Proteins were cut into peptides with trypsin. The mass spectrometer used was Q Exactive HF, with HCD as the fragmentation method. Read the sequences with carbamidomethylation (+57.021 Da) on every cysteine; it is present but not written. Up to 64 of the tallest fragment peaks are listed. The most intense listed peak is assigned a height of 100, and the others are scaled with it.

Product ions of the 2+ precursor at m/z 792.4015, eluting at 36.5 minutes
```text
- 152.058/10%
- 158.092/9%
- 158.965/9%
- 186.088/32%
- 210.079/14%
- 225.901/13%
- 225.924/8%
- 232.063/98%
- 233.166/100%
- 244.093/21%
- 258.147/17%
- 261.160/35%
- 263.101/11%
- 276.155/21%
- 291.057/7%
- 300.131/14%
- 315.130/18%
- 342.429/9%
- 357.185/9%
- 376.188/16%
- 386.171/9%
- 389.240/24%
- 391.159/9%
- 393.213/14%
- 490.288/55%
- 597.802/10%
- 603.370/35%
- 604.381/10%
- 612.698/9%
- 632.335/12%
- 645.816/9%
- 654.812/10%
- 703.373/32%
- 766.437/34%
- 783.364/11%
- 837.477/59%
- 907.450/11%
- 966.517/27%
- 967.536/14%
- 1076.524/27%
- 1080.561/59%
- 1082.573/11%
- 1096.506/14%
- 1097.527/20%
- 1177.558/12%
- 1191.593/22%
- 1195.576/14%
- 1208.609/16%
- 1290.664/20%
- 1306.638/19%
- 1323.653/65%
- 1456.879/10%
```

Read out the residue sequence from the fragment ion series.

For the precursor at m/z 792.4015 in charge state 2+, the neutral mass is 1582.788 Da.

y ions, from the C-terminus, starting at water plus a proton (19.018):
y2 276.155: +257.137 = a gap that fits E + K, or R + T (order open)
y3 389.240: +113.085 = L/I
y4 490.288: +101.048 = T
y5 603.370: +113.082 = L/I
y6 766.437: +163.067 = Y
y7 837.477: +71.040 = A
y8 966.517: +129.040 = E
y9 1080.561: +114.044 = N
y10 1208.609: +128.048 = Q
y11 1323.653: +115.044 = D
Subtract the last y ion from the whole peptide (MH+): 260.14 = a gap that fits F + L/I (order open)

b series | from N-terminus | start H+ (1.007):
b2 261.160: +260.153 = a gap that fits F + L/I (order open)
b3 376.188: +115.028 = D
b? 1195.576: +819.388 = an unread stretch
What remains between the final b ion and the whole peptide (MH+, less water)? 370.21 = an unread stretch

Combined: {260.153}DQNEAYLTL{257.137}. These steps give only the mass of each gap. Any L could be I.

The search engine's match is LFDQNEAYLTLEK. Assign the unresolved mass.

260.153 = LF (calculated 260.152)
257.137 = EK (calculated 257.138)
Total: 1582.788 Da calculated, 1582.788 Da from the precursor.

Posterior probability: 99%
Annotation:
mz,ion
233.166,a2
244.093,DQ internal
258.147,y2-H2O
261.160,b2
263.101,FD internal
276.155,y2
315.130,NEA internal
376.188,b3
389.240,y3
391.159,FDQ internal
490.288,y4
603.370,y5
766.437,y6
837.477,y7
966.517,y8
1076.524,b9-H2O
1080.561,y9
1177.558,b10-H2O
1191.593,y10-NH3
1195.576,b10
1208.609,y10
1306.638,y11-NH3
1323.653,y11